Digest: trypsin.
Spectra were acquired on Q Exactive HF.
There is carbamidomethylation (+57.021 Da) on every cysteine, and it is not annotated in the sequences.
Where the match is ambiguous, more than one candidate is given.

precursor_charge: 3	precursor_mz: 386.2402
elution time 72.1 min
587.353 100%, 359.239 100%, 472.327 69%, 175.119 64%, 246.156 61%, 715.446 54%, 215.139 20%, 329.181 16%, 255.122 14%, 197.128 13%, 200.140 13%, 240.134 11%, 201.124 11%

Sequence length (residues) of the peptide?
The peptide has 10 residues.

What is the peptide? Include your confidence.
AKEIKDLLAR (99%)

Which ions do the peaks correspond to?
175.12 [y1]; 200.14 [b2]; 246.16 [y2]; 329.18 [b3]; 359.24 [y3]; 472.33 [y4]; 587.35 [y5]; 715.45 [y6]

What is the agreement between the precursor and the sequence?
With a calculated m/z of 386.2398, the error comes to +1.0 ppm.

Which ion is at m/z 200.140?
Peak m/z 200.140 -> b2: the first 2 residues (AK), charge 1+.